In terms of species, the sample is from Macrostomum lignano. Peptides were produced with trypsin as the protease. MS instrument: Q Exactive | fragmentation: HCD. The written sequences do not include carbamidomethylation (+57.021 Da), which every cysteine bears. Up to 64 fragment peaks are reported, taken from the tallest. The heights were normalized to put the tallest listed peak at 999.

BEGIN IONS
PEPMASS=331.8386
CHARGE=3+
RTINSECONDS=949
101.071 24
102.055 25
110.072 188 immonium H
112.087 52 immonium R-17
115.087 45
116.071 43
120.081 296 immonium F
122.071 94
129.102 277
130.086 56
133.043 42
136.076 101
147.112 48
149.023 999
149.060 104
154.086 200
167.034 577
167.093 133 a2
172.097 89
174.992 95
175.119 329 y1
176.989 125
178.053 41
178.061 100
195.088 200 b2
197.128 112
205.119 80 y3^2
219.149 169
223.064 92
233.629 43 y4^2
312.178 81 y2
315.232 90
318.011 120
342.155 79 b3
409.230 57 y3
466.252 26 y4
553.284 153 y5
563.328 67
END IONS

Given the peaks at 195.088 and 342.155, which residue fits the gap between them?
That is a gap of 147.067, so it matches phenylalanine (F) (residue mass 147.068).

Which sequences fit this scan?
GHFVSGPHR (0.99)

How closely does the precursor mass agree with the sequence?
The calculated value is m/z 331.8386, and the resulting error is -0.1 ppm.